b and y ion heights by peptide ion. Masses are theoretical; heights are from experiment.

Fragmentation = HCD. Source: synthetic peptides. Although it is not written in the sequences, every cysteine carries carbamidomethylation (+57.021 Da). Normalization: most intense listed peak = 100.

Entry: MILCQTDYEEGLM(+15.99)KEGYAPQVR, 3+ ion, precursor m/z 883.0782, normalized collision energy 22
175.12, 7 y1 / 245.13, 100 b2 / 358.22, 33 b3 /
499.30, 15 y4 / 518.25, 15 b4 / 570.34, 8 y5 /
597.80, 7 y10++ / 646.31, 10 b5 / 682.85, 9 y12++ /
747.37, 17 y13++ / 790.42, 17 y7 / 811.90, 13 y14++ /
893.43, 19 y15++ / 919.46, 14 y8 / 950.94, 18 y16++ /
1001.46, 43 y17++ / 1065.49, 31 y18++ / 1145.51, 43 y19++ /
1202.05, 60 y20++

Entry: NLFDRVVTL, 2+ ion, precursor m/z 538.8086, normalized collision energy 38
132.10, 17 y1 / 228.13, 10 b2 / 233.15, 23 y2 /
375.20, 3 b3 / 473.26, 4 b8++ / 587.39, 16 y5 /
646.33, 19 b5 / 702.41, 24 y6 / 745.40, 15 b6 /
844.47, 10 b7 / 849.48, 100 y7 / 945.52, 3 b8 /
962.57, 4 y8

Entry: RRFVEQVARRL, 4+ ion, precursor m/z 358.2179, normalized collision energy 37
132.10, 13 y1 / 157.11, 32 b2++ / 187.12, 33 b4+++ /
230.64, 9 b3++ / 258.17, 5 y4++ / 280.18, 28 b4++ /
288.20, 13 y2 / 307.71, 7 y5++ / 313.21, 4 b2 /
344.70, 100 b5++ / 371.74, 22 y6++ / 381.56, 7 b9+++ /
408.73, 50 b6++ / 425.25, 5 y10+++ / 436.26, 45 y7++ /
458.26, 11 b7++ / 485.79, 19 y8++ / 493.78, 7 b8++ /
515.34, 6 y4 / 559.33, 5 y9++ / 688.39, 7 b5

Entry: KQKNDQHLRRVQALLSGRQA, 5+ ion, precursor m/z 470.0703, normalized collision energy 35
218.11, 3 y2 / 257.16, 3 b2 / 259.64, 5 y5++ /
307.67, 2 b5++ / 316.18, 1 y6++ / 372.72, 1 y7++ /
374.21, 5 y3 / 385.26, 1 b3 / 431.24, 46 y4 /
511.29, 5 b12+++ / 518.27, 100 y5 / 521.80, 1 y10++ /
534.97, 30 b13+++ / 572.66, 43 b14+++ / 578.34, 9 y15+++ /
610.36, 9 b15+++ / 614.33, 7 b5 / 616.68, 5 y16+++ /
631.35, 14 y6 / 639.37, 1 b16+++ / 652.87, 1 b10++ /
654.70, 6 y17+++ / 658.38, 3 b17+++ / 801.95, 2 b13++ /
858.49, 2 b14++